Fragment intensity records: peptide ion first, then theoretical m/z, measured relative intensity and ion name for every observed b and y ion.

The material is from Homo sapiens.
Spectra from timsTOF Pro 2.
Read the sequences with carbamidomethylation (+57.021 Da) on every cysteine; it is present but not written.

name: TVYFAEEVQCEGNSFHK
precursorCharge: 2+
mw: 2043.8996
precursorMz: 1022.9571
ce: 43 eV
mz: [511.255, 518.272, 582.292, 689.337, 818.379, 1067.504, 1106.468, 1334.579, 1463.622, 1534.659]
abundance: [100.0, 91.1, 95.1, 88.1, 29.7, 52.5, 41.6, 52.5, 77.2, 46.5]
assignment: ["b4", "y4", "b5", "y6", "y7", "b9", "y9", "y11", "y12", "y13"]

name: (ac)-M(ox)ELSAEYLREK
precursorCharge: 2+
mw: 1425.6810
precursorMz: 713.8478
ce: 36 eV
mz: [190.053, 276.155, 319.096, 432.180, 432.257, 519.212, 545.341, 590.249, 708.404, 719.292, 837.446, 882.355, 908.484, 995.516, 1108.600, 1151.540, 1237.642, 1280.583]
abundance: [32.6, 29.0, 49.2, 36.2, 19.5, 27.7, 34.2, 31.9, 55.0, 32.9, 35.8, 31.9, 58.3, 100.0, 22.5, 30.0, 25.1, 16.0]
assignment: ["b1", "y2", "b2", "b3", "y3", "b4", "y4", "b5", "y5", "b6", "y6", "b7", "y7", "y8", "y9", "b9", "y10", "b10"]

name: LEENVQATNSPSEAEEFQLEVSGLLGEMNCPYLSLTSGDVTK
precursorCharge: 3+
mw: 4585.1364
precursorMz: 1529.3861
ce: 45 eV
mz: [606.309, 784.384, 1086.506, 1235.596, 1280.673]
abundance: [40.0, 42.1, 15.2, 100.0, 50.3]
assignment: ["y6", "b7", "b10", "y23²⁺", "y12"]

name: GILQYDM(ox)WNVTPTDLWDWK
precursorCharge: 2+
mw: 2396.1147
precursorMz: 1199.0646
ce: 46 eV
mz: [333.192, 575.319, 634.298, 690.346, 747.382, 1023.460, 1060.510, 1161.557, 1236.572, 1337.620, 1374.669]
abundance: [100.0, 64.6, 75.0, 66.7, 60.4, 91.7, 62.5, 51.0, 28.1, 51.0, 80.2]
assignment: ["y2", "b5", "y4", "b6", "y5", "b8", "y8", "y9", "b10", "b11", "y11"]